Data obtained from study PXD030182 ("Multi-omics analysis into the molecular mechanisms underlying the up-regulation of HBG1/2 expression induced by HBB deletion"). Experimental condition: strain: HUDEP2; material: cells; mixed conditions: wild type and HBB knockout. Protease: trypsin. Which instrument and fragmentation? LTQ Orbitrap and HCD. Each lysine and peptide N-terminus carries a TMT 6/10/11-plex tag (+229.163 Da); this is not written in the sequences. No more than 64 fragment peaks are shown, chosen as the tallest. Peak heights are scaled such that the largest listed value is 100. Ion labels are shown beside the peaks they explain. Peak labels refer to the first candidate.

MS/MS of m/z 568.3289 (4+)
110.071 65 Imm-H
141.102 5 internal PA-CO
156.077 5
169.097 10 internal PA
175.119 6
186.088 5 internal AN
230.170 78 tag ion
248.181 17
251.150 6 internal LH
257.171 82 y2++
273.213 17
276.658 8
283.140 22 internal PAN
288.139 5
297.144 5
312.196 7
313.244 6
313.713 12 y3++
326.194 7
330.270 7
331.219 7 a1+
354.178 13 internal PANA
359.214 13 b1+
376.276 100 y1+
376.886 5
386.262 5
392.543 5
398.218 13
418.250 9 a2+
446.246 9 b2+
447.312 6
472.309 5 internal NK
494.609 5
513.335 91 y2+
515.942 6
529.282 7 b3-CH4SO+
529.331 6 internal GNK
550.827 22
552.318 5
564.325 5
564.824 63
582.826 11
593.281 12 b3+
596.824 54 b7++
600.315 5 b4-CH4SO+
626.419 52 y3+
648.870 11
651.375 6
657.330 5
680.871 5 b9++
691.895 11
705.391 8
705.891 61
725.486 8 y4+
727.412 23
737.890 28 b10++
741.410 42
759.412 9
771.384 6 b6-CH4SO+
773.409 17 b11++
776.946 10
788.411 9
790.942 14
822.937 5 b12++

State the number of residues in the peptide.
15 residues long.

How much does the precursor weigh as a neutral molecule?
M = (m/z − 1.00728) × 4 = 2269.286 Da.

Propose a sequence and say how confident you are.
ESM(+15.99)AGNKPANAVLHK, confident

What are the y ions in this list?
y1, y2, y3 and y4.

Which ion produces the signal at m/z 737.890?
The peak at m/z 737.890 is b10++: the first 10 residues (ESMAGNKPAN), charge 2+.

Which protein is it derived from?
Chromodomain-helicase-DNA-binding protein 4 (CHD4, Q14839), residues 1838 to 1852.

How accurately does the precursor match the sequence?
Expected m/z 568.3278; deviation +1.9 ppm.